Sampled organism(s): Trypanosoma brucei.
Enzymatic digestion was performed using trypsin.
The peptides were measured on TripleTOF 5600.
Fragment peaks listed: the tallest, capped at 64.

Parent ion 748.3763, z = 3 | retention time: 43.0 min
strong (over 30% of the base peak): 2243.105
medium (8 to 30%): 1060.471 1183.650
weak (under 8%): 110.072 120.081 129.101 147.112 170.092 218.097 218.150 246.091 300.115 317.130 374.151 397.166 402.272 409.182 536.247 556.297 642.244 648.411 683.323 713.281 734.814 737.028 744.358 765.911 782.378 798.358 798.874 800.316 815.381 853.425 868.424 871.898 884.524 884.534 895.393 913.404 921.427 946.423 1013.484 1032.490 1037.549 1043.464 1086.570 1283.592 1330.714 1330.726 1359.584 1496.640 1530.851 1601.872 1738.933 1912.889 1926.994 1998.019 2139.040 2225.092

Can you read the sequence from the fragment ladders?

Precursor (3+) at m/z 748.3763: neutral mass 2242.107 Da.

y-ion ladder, read starting at the C-terminus, from H2O plus a proton (19.018):
y1 147.112: +128.094 = K
y2 218.150: +71.038 = A
y4 402.272: +184.122 = a gap, perhaps A + L/I
y6 648.411: +246.139 = a gap, perhaps F + V
y8 884.534: +236.123 = a gap, perhaps H + V
y? 1183.650: +299.116 = unidentified residues
y? 1330.714: +147.064 = F
y? 1601.872: +271.158 = unidentified residues
y? 1738.933: +137.061 = H
y? 1926.994: +188.061 = a gap, perhaps G + M, or S + T
y? 1998.019: +71.025 = A
Mass difference, last y ion to MH+: 245.10 = a gap, perhaps M + N

For the b series, read from the N-terminus and start from a proton (1.007):
b2 246.091: +245.084 = a gap, perhaps M + N
b3 317.130: +71.039 = A
b4 374.151: +57.021 = G
b6 642.244: +268.093 = a gap, perhaps H + M
b7 713.281: +71.037 = A
b8 800.316: +87.035 = S
b9 913.404: +113.088 = L/I
b10 1060.471: +147.067 = F
b? 1359.584: +299.113 = unidentified residues
b? 1496.640: +137.056 = H
b? 1912.889: +416.249 = unidentified residues
From the final b ion to the whole peptide (MH+ minus water): 312.21 = maybe R + R

Joining the ladders at b 374.151 and y 1738.933: 131.04 = M
Joining the ladders at b 1496.640 and y 648.411: 99.07 = V
Joining the ladders at b 1912.889 and y 402.272: 71.04 = A
Joining the ladders at b 1912.889 and y 218.150: 113.08 = L/I

Putting the steps together: <245.084>AGMHASLF<299.113>HV<246.139>ALAK. This is not a full sequence. L is written for L/I.

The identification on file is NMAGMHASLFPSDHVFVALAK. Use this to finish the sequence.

245.084 Da is NM, whose residues add up to 245.083.
299.113 Da is PSD, whose residues add up to 299.112.
246.139 Da is FV, whose residues add up to 246.137.
Calculated mass 2242.103 Da; observed 2242.107 Da.

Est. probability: 99%
Annotated peaks: [(147.112, "y(1)+"), (218.150, "y(2)+"), (402.272, "y(4)+"), (648.411, "y(6)+"), (884.534, "y(8)+"), (1183.650, "y(11)+"), (1330.714, "y(12)+"), (1530.851, "y(14)+"), (765.911, "y(14)++"), (1601.872, "y(15)+"), (1738.933, "y(16)+"), (1926.994, "y(18)+"), (1998.019, "y(19)+"), (246.091, "b(2)+"), (317.130, "b(3)+"), (374.151, "b(4)+"), (642.244, "b(6)+"), (713.281, "b(7)+"), (800.316, "b(8)+"), (913.404, "b(9)+"), (1060.471, "b(10)+"), (1359.584, "b(13)+"), (1496.640, "b(14)+"), (798.358, "b(15)++"), (871.898, "b(16)++"), (921.427, "b(17)++"), (1912.889, "b(18)+"), (1013.484, "b(19)++"), (129.101, "y(1)-H2O+"), (895.393, "b(9)-H2O+"), (218.097, "a(2)+"), (1032.490, "a(10)+"), (2243.105, "parent+"), (300.115, "PSD internal"), (397.166, "AGMH internal"), (536.247, "PSDHV internal"), (683.323, "PSDHVF internal"), (110.072, "imm(H)"), (120.081, "imm(F)")]